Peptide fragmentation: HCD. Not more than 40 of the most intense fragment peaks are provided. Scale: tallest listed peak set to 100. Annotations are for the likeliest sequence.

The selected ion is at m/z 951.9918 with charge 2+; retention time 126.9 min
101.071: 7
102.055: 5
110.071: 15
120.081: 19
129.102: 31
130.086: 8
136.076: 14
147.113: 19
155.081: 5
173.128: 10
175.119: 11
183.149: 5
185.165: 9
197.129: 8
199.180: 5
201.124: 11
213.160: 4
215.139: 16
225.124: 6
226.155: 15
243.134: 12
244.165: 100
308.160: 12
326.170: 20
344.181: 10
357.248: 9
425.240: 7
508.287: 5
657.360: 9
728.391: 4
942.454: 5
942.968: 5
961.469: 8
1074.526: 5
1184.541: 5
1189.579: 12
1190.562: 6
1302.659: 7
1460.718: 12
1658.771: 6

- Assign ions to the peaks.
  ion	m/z
y1 +K	147.11
y2 +P	244.17
y3 +L	357.25
y8	961.47
y10 +DL	1189.58
y11 +L	1302.66
y13 +GT	1460.72
b2 +EL	243.13
b3 +T	344.18
y1-H2O	129.10
y1-NH3	130.09
y2-H2O	226.16
b2-H2O	225.12
b3-H2O	326.17
b4-H2O	425.24
a1	102.06
a2	215.14
internal TV-CO	173.13
internal VL-CO	185.17
internal TV	201.12
internal VL	213.16

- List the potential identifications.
  ELTVGTLDLC[Carbamidomethyl]ESEVLPK
Est. probability: 0.99

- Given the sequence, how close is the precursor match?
  The mass error is +1.8 ppm, as the calculated m/z is 951.9901.

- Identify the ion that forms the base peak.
  Peak at m/z 244.165, assigned y2: the last 2 residues (PK), charge 1+.

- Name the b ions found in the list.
  b2 and b3.

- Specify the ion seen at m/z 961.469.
  At m/z 961.469: y8, corresponding to the last 8 residues (CESEVLPK), charge 1+.